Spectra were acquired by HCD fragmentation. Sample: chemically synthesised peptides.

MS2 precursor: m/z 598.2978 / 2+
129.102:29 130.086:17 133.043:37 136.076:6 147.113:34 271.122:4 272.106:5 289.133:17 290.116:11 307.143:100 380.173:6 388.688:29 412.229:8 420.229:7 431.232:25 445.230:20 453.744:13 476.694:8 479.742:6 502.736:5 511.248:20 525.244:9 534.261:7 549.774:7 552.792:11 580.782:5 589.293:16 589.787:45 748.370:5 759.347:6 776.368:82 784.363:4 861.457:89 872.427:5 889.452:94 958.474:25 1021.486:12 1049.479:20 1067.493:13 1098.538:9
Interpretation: PGTRYSNIC[Carbamidomethyl]K, 99%
Mods: carbamidomethylation on C9 | Mass error: -0.4 ppm
Marked peaks: 147.113 = y1 +K; 307.143 = y2 +C[Carbamidomethyl]; 420.229 = y3 +I; 784.363 = y6 +YSN; 1098.538 = y9 +GTR; 549.774 = y9²⁺; 412.229 = b4; 776.368 = b7 +YSN; 388.688 = b7²⁺; 889.452 = b8 +I; 445.230 = b8²⁺; 1049.479 = b9 +C[Carbamidomethyl]; 525.244 = b9²⁺; 129.102 = y1-H2O; 130.086 = y1-NH3; 289.133 = y2-H2O; 290.116 = y2-NH3; 759.347 = b7-NH3; 380.173 = b7-NH3²⁺; 872.427 = b8-NH3; 748.370 = a7; 861.457 = a8; 1021.486 = a9; 589.293 = precursor-H2O²⁺; 589.787 = precursor-NH3²⁺; 133.043 = imm. C(cam); 136.076 = imm. Y